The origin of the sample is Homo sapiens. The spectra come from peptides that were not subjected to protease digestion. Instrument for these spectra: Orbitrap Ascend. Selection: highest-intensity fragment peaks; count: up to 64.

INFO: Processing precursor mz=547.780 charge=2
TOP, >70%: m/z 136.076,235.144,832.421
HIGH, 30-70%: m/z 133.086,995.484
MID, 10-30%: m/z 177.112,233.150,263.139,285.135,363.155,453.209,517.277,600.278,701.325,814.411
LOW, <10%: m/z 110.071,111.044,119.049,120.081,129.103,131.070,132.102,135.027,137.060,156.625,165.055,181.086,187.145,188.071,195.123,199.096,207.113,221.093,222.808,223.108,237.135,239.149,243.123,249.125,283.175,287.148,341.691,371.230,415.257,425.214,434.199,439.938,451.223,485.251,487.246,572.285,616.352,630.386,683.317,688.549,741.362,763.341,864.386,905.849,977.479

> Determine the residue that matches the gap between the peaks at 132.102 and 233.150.
Measured gap 101.048 versus residue mass 101.048: a match to threonine (T).

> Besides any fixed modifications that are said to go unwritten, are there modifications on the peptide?
The answer is no.

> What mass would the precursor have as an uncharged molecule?
Mass (neutral) 1093.545 Da, computed as (m/z − 1.00728) × 2.

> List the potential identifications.
VYSEVHFTL [almost certain, 99%]

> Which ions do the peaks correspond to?
110.071 -> imm H | 120.081 -> imm F | 132.102 -> y1 | 136.076 -> imm Y | 233.150 -> y2 | 235.144 -> a2 | 237.135 -> internal-VH | 249.125 -> internal-FT | 263.139 -> b2 | 285.135 -> internal-HF | 453.209 -> internal-SEVH | 485.251 -> internal-VHFT | 517.277 -> y4 | 616.352 -> y5 | 814.411 -> y7-H2O | 832.421 -> y7 | 977.479 -> y8-H2O | 995.484 -> y8